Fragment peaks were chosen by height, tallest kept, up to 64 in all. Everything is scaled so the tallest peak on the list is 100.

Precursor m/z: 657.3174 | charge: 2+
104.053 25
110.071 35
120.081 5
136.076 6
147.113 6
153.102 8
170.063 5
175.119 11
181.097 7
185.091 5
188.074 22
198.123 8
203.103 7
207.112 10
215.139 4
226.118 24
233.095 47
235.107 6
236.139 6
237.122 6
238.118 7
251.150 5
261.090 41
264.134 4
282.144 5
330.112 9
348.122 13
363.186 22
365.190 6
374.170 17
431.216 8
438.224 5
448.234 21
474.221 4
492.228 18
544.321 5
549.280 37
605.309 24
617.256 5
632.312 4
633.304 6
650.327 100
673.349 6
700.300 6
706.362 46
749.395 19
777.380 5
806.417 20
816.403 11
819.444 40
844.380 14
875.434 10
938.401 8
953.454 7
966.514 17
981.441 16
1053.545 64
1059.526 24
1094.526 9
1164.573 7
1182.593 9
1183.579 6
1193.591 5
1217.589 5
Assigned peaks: 147.11 is y1 +K, 363.19 is y3 +SE, 492.23 is y4 +E, 605.31 is y5 +L, 706.36 is y6 +T, 819.44 is y7 +L, 966.51 is y8 +F, 1053.55 is y9 +S, 1182.59 is y10 +E, 261.09 is b2 +ME, 348.12 is b3 +S, 474.22 is y4-H2O, 1164.57 is y10-H2O, 330.11 is b3-H2O, 233.10 is a2, 207.11 is SF-CO internal, 215.14 is LT internal, 235.11 is SF internal, 431.22 is TLES internal, 104.05 is immonium M, 120.08 is immonium F
What it could be:
  MESFLTLESEK - firm
Calculated mass: 1312.6221 Da; Precursor mass error: -1.4 ppm; Explained intensity: 44%; Bonds covered: 9 of 10; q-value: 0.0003; Observed mass: 1312.620 Da

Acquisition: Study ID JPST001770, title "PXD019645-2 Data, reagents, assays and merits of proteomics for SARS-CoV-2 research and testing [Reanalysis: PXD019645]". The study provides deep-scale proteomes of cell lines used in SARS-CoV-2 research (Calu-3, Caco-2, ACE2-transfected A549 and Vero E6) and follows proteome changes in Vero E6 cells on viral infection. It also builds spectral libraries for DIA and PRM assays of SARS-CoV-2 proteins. Enzymatic digestion was performed using trypsin. Analysis was carried out on Orbitrap Fusion Lumos.